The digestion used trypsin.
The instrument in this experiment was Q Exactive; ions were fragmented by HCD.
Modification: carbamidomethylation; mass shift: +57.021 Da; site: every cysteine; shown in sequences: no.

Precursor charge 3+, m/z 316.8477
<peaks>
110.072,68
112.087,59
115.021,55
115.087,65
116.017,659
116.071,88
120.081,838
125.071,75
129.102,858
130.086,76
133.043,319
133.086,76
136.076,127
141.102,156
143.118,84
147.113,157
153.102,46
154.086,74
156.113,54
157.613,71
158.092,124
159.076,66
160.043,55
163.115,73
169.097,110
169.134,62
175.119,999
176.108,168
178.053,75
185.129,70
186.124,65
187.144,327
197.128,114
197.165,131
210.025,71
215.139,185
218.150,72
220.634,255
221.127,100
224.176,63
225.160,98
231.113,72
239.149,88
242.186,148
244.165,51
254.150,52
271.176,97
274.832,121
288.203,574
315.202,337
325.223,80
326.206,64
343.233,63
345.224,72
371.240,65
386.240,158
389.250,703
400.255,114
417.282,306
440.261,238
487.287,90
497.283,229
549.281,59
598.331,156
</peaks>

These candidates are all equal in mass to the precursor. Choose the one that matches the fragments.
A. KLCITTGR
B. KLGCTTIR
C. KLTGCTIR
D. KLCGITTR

Answer: C (KLTGCTIR). Per candidate, the matched b and y ions number 2 for A, 4 for B, 7 for C and 2 for D.

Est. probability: 0.99
Fragment ions: 175.119 (y1); 288.203 (y2); 389.250 (y3); 549.281 (y4); 242.186 (b2); 343.233 (b3); 400.255 (b4); 158.092 (y1-NH3); 271.176 (y2-NH3); 371.240 (y3-H2O); 186.124 (y3-H2O(2+)); 224.176 (b2-H2O); 225.160 (b2-NH3); 325.223 (b3-H2O); 326.206 (b3-NH3); 163.115 (b3-H2O(2+)); 112.087 (R-NH3 immonium); 133.043 (C(cam) immonium)